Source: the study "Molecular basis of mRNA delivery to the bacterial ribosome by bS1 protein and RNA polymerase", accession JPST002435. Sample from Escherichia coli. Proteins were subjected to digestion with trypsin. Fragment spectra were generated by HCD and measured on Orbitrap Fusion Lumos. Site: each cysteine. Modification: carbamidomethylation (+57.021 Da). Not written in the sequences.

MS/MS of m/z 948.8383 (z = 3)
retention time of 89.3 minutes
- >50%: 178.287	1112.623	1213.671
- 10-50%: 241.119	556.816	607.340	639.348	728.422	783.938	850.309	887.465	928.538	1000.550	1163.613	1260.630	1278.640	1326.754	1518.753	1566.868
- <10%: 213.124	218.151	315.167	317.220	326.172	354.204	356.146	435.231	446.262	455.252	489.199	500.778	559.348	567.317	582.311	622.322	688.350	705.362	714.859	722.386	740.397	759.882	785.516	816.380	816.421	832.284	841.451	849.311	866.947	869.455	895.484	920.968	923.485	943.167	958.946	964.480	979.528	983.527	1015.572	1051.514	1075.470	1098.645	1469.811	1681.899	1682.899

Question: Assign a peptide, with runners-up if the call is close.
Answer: QVSPNLTFIYDPE(me)ITPDDLLLEVAK, 90%

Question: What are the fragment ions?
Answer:
- y2, 218.151
- y3, 317.220
- y4, 446.262
- y5, 559.348
- y7, 785.516
- y9, 1015.572
- y10, 1112.623
- y10++, 556.816
- y11, 1213.671
- y11++, 607.340
- y12, 1326.754
- y13, 1469.811
- y14, 1566.868
- y14++, 783.938
- y15, 1681.899
- y15++, 841.451
- y17++, 979.528
- b3, 315.167
- b6, 639.348
- b7, 740.397
- b8, 887.465
- b9, 1000.550
- b10, 1163.613
- b11, 1278.640
- b13, 1518.753
- b6-NH3, 622.322
- b7-H2O, 722.386
- b8-H2O, 869.455
- b9-NH3, 983.527
- b11-H2O, 1260.630
- precursor-NH3+++, 943.167
- int(PE(me)-CO), 213.124
- int(PE(me)), 241.119
- int(PE(me)I), 354.204
- int(DPE(me)), 356.146
- int(PE(me)IT), 455.252
- y15 M+1, 1682.899